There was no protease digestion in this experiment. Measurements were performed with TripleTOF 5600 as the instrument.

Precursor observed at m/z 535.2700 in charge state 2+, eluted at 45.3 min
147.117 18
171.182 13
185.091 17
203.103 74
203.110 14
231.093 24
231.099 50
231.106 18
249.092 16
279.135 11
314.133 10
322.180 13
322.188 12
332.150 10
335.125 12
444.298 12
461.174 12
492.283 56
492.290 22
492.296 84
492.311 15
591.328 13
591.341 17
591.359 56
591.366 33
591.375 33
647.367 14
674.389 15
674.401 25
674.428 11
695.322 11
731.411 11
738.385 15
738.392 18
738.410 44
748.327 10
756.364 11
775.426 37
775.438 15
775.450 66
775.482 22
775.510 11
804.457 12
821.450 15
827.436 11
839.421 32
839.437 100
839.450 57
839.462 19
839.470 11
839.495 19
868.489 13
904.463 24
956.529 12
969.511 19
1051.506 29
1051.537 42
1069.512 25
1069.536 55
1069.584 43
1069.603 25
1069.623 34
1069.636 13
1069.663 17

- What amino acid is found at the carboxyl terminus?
  That is phenylalanine (F).

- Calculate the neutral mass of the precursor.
  1068.525 Da = 2 × (m/z − 1.00728).

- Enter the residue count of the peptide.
  The peptide is 9 residues long.

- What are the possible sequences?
  - TETM(ox)VGIRF	0.99

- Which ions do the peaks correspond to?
  322.188 (y2 +RF); 492.290 (y4 +GI); 591.359 (y5 +V); 738.392 (y6 +M(ox)); 839.450 (y7 +T); 231.099 (b2 +TE); 332.150 (b3 +T); 748.327 (b7); 904.463 (b8 +R); 674.401 (y6-CH4SO); 775.450 (y7-CH4SO); 821.450 (y7-H2O); 314.133 (b3-H2O); 461.174 (b4-H2O); 203.103 (a2); 1069.536 (p)

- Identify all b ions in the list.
  b2, b3, b7 and b8.